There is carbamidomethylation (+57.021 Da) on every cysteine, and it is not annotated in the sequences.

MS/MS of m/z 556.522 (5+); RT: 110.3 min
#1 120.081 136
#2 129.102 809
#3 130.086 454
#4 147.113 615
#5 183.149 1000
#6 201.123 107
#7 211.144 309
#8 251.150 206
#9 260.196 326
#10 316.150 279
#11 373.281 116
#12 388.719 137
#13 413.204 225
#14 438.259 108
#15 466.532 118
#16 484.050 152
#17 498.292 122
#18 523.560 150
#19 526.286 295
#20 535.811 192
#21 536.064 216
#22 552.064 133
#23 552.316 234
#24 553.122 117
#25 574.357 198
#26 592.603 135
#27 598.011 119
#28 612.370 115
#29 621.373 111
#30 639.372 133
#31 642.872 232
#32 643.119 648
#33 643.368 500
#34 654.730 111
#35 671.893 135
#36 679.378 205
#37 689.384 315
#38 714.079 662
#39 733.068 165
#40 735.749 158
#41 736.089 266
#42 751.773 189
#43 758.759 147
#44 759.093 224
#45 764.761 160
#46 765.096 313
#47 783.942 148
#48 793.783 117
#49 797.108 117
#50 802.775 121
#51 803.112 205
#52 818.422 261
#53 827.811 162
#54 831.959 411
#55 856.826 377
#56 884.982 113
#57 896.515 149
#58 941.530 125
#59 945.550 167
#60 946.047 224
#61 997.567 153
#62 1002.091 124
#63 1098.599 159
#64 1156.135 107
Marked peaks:
y1-H2O 129.102
y1-NH3 130.086
y1 147.113
a2 183.149
LS internal 201.123
b2 211.144
IH internal 251.150
y2 260.196
LSD internal 316.150
y3 373.281
b7^2 388.719
b4 413.204
a5 498.292
b5 526.286
precursor-NH3^5 553.122
y5 574.357
b16^3 621.373
b6 639.372
y6 689.384
y18^3 714.079
b19^3 735.749
b19^3 iso1 736.089
y19^3 751.773
b20^3 764.761
b20^3 iso1 765.096
b21^3 802.775
b21^3 iso1 803.112
y7 818.422
y21^3 827.811
y14^2 831.959
y22^3 856.826
y16^2 945.550
y16^2 iso1 946.047
y17^2 1002.091
Proposed peptide: PLSDLIHLVKPHIRELVEDSNLLK 99%
Modified residues: none
Theoretical neutral mass: 2777.5803 Da
Intensity explained: 64%
Bonds covered: 16 of 23
Precursor neutral mass: 2777.574 Da

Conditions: The biological source of the sample is Trichoplusia ni. Conditions of this sample: strain: High Five cells; material: purified recombinant human UBR4/KCMF1/CALM1 complex with copurified insect proteins; extract: HisTrap affinity and size-exclusion purification. Enzyme used for proteolysis: trypsin. Instrument: Orbitrap Exploris 480; fragmentation: HCD.